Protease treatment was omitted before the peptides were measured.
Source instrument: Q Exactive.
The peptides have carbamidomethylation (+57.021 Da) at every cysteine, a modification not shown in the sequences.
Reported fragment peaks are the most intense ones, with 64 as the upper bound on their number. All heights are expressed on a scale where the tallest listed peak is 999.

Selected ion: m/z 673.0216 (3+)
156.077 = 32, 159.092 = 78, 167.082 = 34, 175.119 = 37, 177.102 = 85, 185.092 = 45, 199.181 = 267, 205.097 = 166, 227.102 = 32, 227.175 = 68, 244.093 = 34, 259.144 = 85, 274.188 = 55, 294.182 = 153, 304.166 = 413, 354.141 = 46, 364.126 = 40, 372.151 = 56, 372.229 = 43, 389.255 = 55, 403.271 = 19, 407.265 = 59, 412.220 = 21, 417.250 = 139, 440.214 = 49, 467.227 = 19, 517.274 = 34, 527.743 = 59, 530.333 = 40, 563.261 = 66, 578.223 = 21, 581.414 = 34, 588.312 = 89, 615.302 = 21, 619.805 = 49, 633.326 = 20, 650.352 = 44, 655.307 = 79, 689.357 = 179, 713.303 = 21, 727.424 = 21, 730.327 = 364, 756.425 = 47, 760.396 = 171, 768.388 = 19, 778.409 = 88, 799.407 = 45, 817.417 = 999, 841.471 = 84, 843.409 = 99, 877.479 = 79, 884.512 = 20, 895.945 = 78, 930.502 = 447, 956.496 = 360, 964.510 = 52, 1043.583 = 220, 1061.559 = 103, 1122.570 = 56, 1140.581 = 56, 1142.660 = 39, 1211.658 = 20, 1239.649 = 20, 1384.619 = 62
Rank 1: LIGRTWNDPSVQQDIKF
Estimated confidence: secure
Modifications: none
Molecular formula: C91H141N25O27
Calculated monoisotopic mass: 2016.0429 Da
Error: +0.0 ppm
Bond coverage: 10 of 16
Protein match: Endoplasmic reticulum chaperone BiP (Hspa5, P20029)
Ions assigned: immonium W 159.09 | a2 199.18 | b2 227.18 | y2 294.18 | int. QQD 372.15 | y3-18 389.26 | y3 407.27 | int. PSVQ 412.22 | y5-17 633.33 | y5 650.35 | int. PSVQQD 655.31 | b6 727.42 | y6-18 760.40 | y6 778.41 | b7 841.47 | y7 877.48 | y15^2 895.95 | b8 956.50 | y8 964.51 | y9 1061.56 | b10-18 1122.57 | b10 1140.58 | a11 1211.66 | b11 1239.65